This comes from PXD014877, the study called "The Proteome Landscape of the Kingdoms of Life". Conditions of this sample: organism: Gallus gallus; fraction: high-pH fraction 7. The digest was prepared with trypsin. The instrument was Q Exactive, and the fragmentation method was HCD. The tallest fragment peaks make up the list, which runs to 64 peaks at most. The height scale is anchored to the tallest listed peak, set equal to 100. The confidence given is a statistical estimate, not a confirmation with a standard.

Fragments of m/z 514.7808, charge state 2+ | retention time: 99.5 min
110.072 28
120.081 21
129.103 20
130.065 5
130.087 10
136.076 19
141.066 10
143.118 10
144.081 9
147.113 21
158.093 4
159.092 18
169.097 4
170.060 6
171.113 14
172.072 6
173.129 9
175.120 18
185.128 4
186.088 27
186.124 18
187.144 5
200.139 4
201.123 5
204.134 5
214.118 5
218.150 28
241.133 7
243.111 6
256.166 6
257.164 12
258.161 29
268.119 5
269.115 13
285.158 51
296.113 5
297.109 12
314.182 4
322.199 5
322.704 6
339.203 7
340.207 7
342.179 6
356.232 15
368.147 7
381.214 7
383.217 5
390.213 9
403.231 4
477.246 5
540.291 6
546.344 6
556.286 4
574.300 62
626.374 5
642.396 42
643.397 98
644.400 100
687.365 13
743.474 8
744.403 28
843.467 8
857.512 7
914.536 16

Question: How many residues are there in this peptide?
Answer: Peptide length = 11 residues.

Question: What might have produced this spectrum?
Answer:
1) GGAVGIPSWGK - 0.99

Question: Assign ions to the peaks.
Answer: y1 = 147.113, y2 = 204.134, y3 = 390.213, y4 = 477.246, y5 = 574.300, y7 = 744.403, y8 = 843.467, b3 = 186.088, b4 = 285.158, b5 = 342.179, y1-H2O = 129.103, y1-NH3 = 130.087, y2-H2O = 186.124, y5-H2O = 556.286, a3 = 158.093, a4 = 257.164, a5 = 314.182, Imm-W = 159.092

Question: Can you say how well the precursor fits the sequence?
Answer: The calculated value is m/z 514.7798, and the resulting error is +1.9 ppm.